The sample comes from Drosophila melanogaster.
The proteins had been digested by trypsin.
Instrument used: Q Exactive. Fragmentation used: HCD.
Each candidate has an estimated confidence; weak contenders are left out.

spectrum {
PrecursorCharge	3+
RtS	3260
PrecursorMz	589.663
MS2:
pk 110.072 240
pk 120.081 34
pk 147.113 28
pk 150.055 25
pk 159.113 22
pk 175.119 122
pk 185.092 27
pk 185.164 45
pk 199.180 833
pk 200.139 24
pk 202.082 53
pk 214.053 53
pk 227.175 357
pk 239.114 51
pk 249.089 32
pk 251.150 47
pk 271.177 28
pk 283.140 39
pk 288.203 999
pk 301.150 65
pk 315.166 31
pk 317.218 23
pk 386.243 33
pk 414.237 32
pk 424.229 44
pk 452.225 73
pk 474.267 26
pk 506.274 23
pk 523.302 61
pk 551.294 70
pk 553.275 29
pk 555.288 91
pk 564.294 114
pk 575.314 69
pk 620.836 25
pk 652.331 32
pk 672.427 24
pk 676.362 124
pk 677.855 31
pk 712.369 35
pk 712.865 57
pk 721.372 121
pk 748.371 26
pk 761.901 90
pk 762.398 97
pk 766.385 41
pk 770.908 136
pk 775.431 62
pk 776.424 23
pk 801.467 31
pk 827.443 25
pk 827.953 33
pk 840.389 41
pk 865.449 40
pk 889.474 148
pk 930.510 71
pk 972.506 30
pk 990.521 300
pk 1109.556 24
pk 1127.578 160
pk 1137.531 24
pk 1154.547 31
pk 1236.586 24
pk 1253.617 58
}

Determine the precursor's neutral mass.
1765.967 Da, found by subtracting 1.00728 from the m/z and multiplying the difference by 3.

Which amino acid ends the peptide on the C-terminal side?
Arginine, i.e. R.

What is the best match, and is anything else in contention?
1) LLVSNLHTNVTTADIR (99%)

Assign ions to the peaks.
175.119 -> y1, 288.203 -> y2, 474.267 -> y4, 575.314 -> y5, 676.362 -> y6, 775.431 -> y7, 889.474 -> y8, 990.521 -> y9, 1127.578 -> y10, 564.294 -> y10²⁺, 620.836 -> y11²⁺, 677.855 -> y12²⁺, 721.372 -> y13²⁺, 770.908 -> y14²⁺, 827.443 -> y15²⁺, 227.175 -> b2, 271.177 -> y2-NH3, 972.506 -> y9-H2O, 555.288 -> y10-H2O²⁺, 712.369 -> y13-H2O²⁺, 712.865 -> y13-NH3²⁺, 761.901 -> y14-H2O²⁺, 762.398 -> y14-NH3²⁺, 199.180 -> a2, 202.082 -> int SN, 239.114 -> int HT, 251.150 -> int LH, 283.140 -> int VSN-H2O, 301.150 -> int VSN, 315.166 -> int SNL, 414.237 -> int LVSN, 452.225 -> int SNLH, 110.072 -> imm(H)

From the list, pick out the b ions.
b2.